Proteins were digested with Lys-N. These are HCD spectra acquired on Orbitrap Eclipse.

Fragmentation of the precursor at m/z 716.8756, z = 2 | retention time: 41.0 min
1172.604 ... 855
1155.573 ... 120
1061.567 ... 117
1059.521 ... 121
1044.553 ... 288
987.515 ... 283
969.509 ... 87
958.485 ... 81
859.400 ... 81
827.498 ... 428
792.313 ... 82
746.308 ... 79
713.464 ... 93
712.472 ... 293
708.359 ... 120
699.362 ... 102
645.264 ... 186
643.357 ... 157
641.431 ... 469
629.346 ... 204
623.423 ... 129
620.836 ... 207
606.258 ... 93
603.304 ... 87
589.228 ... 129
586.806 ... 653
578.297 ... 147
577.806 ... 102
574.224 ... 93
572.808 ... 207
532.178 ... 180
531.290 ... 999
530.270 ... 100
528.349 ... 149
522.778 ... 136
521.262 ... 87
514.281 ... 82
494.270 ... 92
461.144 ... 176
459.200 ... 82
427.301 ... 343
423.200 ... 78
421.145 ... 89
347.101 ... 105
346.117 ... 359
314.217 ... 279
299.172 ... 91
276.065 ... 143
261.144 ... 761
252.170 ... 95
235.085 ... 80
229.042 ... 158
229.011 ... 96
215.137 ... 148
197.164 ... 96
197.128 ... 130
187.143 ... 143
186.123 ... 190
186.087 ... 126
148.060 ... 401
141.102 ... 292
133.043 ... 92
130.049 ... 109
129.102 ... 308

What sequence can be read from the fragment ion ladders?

A precursor at m/z 716.8756 with charge 2+ means a neutral mass of 1431.737 Da.

The y ladder begins at 19.018 (water plus a proton) and is read from the C-terminus:
y1 148.060: +129.042 = E
y2 261.144: +113.084 = L/I
y? 606.258: +345.114 = an unassigned stretch
y? 792.313: +186.055 = a gap (could be A + D, or E + G, in either order)
Interval from the last y ion to the full peptide (MH+): 640.43 = an unassigned stretch

b ladder as read from the N-terminus, with a proton (1.007) as the base:
b1 186.123: +185.116 = K with the terminal +57.02
b2 314.217: +128.094 = K
b3 427.301: +113.084 = L/I
b4 528.349: +101.048 = T
b5 641.431: +113.082 = L/I
b6 712.472: +71.041 = A
b7 827.498: +115.026 = D
b8 987.515: +160.017 = C(+57.02)
b9 1044.553: +57.038 = G
b10 1172.604: +128.051 = Q
The whole peptide (MH+ - H2O) lies 242.13 above the last b ion, matching a gap (could be E + L/I, or K + N, in either order)

Peptide: (+57.02)-KKITIADC(+57.02)GQLE | calculated mass: 1431.739 Da. The steps do not tell L from I, so the letters chosen there are not shown by the ladders.

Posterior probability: 0.85
What each peak is: y1-H2O (130.05); Imm-C(cam) (133.04); y1 (148.06); int. GQ (186.09); b1 (186.12); int. IT-CO (187.14); int. IT-H2O (197.13); int. IT (215.14); y2 (261.14); int. DC(+57.02) (276.07); int. GQL (299.17); b2 (314.22); int. C(+57.02)GQ (346.12); int. ADC(+57.02) (347.10); b3 (427.30); int. C(+57.02)GQL (459.20); int. DC(+57.02)GQ (461.14); b8²⁺ (494.27); b9²⁺ (522.78); b4 (528.35); b10-H2O²⁺ (577.81); b10-NH3²⁺ (578.30); b10²⁺ (586.81); y5-NH3 (589.23); y5 (606.26); b5-H2O (623.42); b5 (641.43); b11²⁺ (643.36); precursor-NH3²⁺ (708.36); b6 (712.47); y7 (792.31); b7 (827.50); b8-H2O (969.51); b8 (987.52); b9 (1044.55); b10-NH3 (1155.57); b10 (1172.60)